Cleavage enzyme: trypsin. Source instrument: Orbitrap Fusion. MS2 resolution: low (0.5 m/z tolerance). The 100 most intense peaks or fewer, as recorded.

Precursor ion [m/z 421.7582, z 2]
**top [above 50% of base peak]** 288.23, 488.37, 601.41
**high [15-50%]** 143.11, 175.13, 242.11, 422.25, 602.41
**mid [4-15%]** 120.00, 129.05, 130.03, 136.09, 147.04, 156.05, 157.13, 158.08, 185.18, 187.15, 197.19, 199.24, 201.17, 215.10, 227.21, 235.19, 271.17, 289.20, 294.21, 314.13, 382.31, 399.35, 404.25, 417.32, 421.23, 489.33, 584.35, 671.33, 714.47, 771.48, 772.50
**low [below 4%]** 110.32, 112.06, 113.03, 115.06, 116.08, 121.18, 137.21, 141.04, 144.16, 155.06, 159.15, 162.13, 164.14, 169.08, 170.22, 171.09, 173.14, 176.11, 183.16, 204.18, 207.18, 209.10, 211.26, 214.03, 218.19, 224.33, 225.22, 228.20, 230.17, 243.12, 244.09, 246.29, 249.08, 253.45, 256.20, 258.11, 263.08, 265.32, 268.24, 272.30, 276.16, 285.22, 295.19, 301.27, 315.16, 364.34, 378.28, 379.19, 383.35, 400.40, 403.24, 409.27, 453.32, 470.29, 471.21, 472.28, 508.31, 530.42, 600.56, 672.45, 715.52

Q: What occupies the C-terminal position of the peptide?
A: Arginine [R].

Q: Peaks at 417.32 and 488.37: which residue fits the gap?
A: The difference is 71.05, which corresponds to alanine (A), residue mass 71.04.

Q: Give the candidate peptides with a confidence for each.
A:
1. AGILAEIR | secure

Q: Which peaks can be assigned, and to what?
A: 129.05 b2, 157.13 y1-H2O, 158.08 y1-NH3, 175.13 y1, 242.11 b3, 271.17 y2-NH3, 288.23 y2, 417.32 y3, 470.29 y4-H2O, 488.37 y4, 489.33 y4 iso1, 584.35 y5-NH3, 601.41 y5, 602.41 y5 iso1, 714.47 y6, 715.52 y6 iso1, 771.48 y7, 772.50 y7 iso1

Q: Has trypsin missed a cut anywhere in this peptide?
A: It has none.